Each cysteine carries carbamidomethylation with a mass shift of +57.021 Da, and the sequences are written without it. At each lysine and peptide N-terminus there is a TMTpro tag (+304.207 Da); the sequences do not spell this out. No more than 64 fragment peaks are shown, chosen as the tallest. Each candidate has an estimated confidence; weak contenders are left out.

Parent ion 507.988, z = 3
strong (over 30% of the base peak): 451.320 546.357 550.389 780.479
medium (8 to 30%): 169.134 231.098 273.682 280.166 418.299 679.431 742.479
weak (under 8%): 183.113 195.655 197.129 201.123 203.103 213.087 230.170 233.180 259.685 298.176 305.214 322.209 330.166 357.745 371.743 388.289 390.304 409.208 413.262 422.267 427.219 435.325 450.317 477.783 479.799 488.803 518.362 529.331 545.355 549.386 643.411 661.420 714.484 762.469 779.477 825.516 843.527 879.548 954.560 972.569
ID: LQPVTEVK (99%)
PTMs: only the fixed ones
Molecular formula: C57[13C]14H122N12[15N]4O19
Theoretical neutral mass: 1520.9423 Da
Matched intensity: 87%
Order taken from the database: none
What each peak is: 169.134: internal-PV-CO | 183.113: internal-VT-H2O | 197.129: internal-PV | 201.123: internal-VT | 203.103: internal-TE-CO | 213.087: internal-TE-H2O | 231.098: internal-TE | 280.166: internal-PVT-H2O | 298.176: internal-PVT | 305.214: whole tag | 330.166: internal-VTE | 390.304: a1 | 418.299: b1 | 427.219: internal-PVTE | 451.320: y1 | 479.799: y6-H2O^2 | 488.803: y6^2 | 518.362: a2 | 529.331: b2-NH3 | 546.357: b2 | 550.389: y2 | 643.411: b3 | 661.420: y3-H2O | 679.431: y3 | 714.484: a4 | 742.479: b4 | 762.469: y4-H2O | 780.479: y4 | 825.516: b5-H2O | 843.527: b5 | 879.548: y5 | 954.560: b6-H2O | 972.569: b6

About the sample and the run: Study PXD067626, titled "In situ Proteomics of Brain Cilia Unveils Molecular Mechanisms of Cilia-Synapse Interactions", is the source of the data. The origin of the sample is Mus musculus. Experimental condition: extract: streptavidin-enriched biotinylated proteins; fraction: fraction 6. Cleaved with trypsin. Method used for fragmentation: HCD.